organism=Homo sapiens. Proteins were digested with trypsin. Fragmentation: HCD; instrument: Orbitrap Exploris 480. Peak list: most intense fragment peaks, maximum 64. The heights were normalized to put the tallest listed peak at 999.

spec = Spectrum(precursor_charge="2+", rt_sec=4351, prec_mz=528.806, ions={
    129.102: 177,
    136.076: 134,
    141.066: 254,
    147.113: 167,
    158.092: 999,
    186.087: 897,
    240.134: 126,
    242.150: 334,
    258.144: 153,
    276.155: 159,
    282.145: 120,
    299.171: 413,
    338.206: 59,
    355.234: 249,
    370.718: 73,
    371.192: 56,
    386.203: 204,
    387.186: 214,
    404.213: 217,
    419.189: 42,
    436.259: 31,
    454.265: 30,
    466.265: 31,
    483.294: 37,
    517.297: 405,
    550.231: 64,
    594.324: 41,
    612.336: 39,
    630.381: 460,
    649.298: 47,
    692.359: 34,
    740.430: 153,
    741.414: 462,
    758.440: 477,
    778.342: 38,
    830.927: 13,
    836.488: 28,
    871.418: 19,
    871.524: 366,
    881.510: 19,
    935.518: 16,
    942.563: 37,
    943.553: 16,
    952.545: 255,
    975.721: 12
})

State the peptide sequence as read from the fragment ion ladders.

At charge 2+, a precursor m/z of 528.806 gives a neutral mass of 1055.597 Da.

y ladder as read from the C-terminus, with water plus a proton (19.018) as the base:
y1 147.113: +128.095 = K
y2 276.155: +129.042 = E
y3 404.213: +128.058 = Q
y4 517.297: +113.084 = L/I
y5 630.381: +113.084 = L/I
y6 758.440: +128.059 = Q
y7 871.524: +113.084 = L/I
y8 942.563: +71.039 = A
Between the last y ion and the whole peptide (MH+): 114.04 = N

b series (read from the N-terminus; start 1.007, a proton):
b2 186.087: +185.080 = a gap, perhaps A + N, or G + Q
b3 299.171: +113.084 = L/I

So the match is NAIQLLQEK, and its mass works out to 1055.598 Da. Telling L from I takes more than these masses.

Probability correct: 99%
Fragment assignments:
158.092 → a2
186.087 → b2
758.440 → y6
741.414 → y6-NH3
630.381 → y5
299.171 → b3
517.297 → y4
871.524 → y7
242.150 → int. IQ
355.234 → int. IQL
404.213 → y3
387.186 → y3-NH3
386.203 → y3-H2O
129.102 → y1-H2O
147.113 → y1
276.155 → y2
740.430 → y6-H2O
258.144 → y2-H2O
282.145 → b3-NH3
370.718 → y6-H2O(2+)
371.192 → int. LQE
942.563 → y8
483.294 → int. QLLQ